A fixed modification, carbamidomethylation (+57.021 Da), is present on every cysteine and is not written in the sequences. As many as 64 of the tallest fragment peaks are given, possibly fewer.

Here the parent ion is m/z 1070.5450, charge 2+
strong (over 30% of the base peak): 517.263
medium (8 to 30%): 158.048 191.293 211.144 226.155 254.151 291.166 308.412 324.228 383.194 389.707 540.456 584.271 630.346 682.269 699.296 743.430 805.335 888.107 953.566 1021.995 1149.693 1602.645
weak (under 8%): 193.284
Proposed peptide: (+26)-NLENSDYEPVPIIIPESGK
Posterior probability: 85%
Matched intensity: 79%
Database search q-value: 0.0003
Residues whose order the peaks leave open: N1-L2, N4-S5, Y7-E8, P9-V10, P11-I12, P15-E16, S17-K19
Identified fragments:
- y5, 517.263
- y9, 953.566
- b3, 383.194
- int(PII), 324.228
- b2, 254.151
- a2, 226.155
- y11, 1149.693
- b6, 699.296
- y3, 291.166
- y6, 630.346
- y7, 743.430
- b6-NH3, 682.269
- b5, 584.271
- int(PI), 211.144

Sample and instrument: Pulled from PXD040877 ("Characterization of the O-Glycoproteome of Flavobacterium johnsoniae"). Sampled organism(s): Flavobacterium johnsoniae UW101. Recorded for this sample: strain: UW101; extract: SDS-PAGE gel bands, trypsin digest. Digestion enzyme: trypsin. Instrument for these spectra: Orbitrap Fusion Lumos.